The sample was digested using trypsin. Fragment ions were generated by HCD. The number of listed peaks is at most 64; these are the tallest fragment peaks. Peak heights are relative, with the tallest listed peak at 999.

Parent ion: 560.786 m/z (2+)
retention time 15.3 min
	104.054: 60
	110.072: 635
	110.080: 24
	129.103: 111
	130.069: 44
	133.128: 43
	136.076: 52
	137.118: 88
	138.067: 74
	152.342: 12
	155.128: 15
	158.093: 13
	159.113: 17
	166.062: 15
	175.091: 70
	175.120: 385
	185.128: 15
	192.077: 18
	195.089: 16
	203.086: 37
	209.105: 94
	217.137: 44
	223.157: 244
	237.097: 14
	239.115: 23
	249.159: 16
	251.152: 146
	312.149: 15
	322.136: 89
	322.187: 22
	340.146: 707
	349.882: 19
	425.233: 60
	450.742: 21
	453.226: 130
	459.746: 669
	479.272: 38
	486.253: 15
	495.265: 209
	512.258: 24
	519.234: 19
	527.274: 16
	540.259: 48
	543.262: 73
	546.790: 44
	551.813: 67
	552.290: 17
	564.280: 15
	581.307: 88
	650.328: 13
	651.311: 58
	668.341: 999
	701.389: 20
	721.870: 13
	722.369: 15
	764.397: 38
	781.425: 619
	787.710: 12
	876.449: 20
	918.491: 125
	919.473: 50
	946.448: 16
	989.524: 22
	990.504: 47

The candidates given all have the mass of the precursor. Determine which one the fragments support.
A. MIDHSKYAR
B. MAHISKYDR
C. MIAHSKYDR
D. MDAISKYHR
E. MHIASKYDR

Candidate B, MAHISKYDR. Looking at matched b and y ions, we get 5 for A, 13 for B, 9 for C, 4 for D and 8 for E.

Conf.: 99%
Peak assignments:
mz,ion
175.120,y1
581.307,y4
668.341,y5
781.425,y6
918.491,y7
459.746,y7²⁺
989.524,y8
495.265,y8²⁺
203.086,b2
340.146,b3
453.226,b4
540.259,b5
946.448,b8
158.093,y1-NH3
564.280,y4-NH3
650.328,y5-H2O
651.311,y5-NH3
764.397,y6-NH3
450.742,y7-H2O²⁺
322.136,b3-H2O
175.091,a2
312.149,a3
425.233,a4
209.105,internal-AH
223.157,internal-HI-CO
251.152,internal-HI
322.187,internal-AHI
104.054,immonium M
110.072,immonium H
136.076,immonium Y